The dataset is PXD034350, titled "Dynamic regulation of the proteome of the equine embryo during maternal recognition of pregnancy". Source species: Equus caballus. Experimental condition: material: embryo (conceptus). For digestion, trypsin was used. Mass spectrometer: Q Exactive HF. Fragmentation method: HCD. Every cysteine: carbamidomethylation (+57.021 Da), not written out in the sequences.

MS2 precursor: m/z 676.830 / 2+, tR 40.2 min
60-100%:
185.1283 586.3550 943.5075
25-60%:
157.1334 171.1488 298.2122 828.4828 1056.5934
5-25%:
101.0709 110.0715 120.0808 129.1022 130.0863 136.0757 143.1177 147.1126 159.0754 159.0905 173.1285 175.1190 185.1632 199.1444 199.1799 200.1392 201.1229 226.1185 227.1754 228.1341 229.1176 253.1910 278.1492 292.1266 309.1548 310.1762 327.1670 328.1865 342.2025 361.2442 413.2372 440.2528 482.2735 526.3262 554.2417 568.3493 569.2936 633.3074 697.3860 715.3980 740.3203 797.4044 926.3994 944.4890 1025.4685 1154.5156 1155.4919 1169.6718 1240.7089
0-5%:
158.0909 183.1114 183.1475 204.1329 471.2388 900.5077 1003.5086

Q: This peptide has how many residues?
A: 10 residues.

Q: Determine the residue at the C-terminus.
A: It is lysine (K).

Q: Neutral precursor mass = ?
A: Neutral mass = 2 × (m/z − 1.00728) = 1351.645 Da.

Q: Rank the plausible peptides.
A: VVEVWWDEYK (prob. 99%)

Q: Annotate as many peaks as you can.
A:
147.1126	y1
310.1762	y2
554.2417	y4
740.3203	y5
926.3994	y6
1025.4685	y7
1154.5156	y8
199.1444	b2
328.1865	b3
129.1022	y1-18
130.0863	y1-17
171.1488	a2
136.0757	imm Y
159.0905	imm W
Likely interfering peptide: IAILDIEPQTLK [z=2] - b2 185.1283, b3 298.2122, y3 361.2442, b5 526.3262, y5 586.3550, y6 715.3980, y7 828.4828, y8 943.5075, y9 1056.5934, y10 1169.6718, y11 1240.7089